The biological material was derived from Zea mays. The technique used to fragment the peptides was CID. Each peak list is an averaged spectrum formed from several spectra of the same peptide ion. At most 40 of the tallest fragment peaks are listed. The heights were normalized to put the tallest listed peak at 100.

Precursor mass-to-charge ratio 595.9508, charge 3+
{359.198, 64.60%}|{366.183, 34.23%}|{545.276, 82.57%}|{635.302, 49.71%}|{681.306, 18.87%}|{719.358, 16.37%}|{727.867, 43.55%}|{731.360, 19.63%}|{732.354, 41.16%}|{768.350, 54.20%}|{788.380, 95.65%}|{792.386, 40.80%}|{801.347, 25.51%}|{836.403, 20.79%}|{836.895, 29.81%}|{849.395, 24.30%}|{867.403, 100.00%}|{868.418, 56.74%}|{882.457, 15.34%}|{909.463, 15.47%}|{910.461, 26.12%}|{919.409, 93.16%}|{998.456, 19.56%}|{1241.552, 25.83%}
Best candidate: DSEGKPPGVMGWWPSR (prob. 99%)
Modified residues: none; Elemental formula: C80H116N22O23S; Monoisotopic mass: 1784.8304 Da; Intensity explained: 81%; Order taken from the database: D1-S2, G4-K5, P6-G8, P14-R16
Peaks accounted for:
{359.198, 64.60%} "y3"|{366.183, 34.23%} "y5++"|{545.276, 82.57%} "y4"|{635.302, 49.71%} "y11++"|{681.306, 18.87%} "unknown"|{719.358, 16.37%} "y13-NH3++"|{727.867, 43.55%} "y13++"|{731.360, 19.63%} "y5"|{732.354, 41.16%} "unknown"|{768.350, 54.20%} "b8"|{788.380, 95.65%} "y6"|{792.386, 40.80%} "y14++"|{801.347, 25.51%} "unknown"|{836.403, 20.79%} "unknown"|{836.895, 29.81%} "unknown"|{849.395, 24.30%} "b9-H2O"|{867.403, 100.00%} "b9"|{868.418, 56.74%} "b9 isotope"|{882.457, 15.34%} "unknown"|{909.463, 15.47%} "unknown"|{910.461, 26.12%} "unknown"|{919.409, 93.16%} "y7"|{998.456, 19.56%} "b10"|{1241.552, 25.83%} "b12"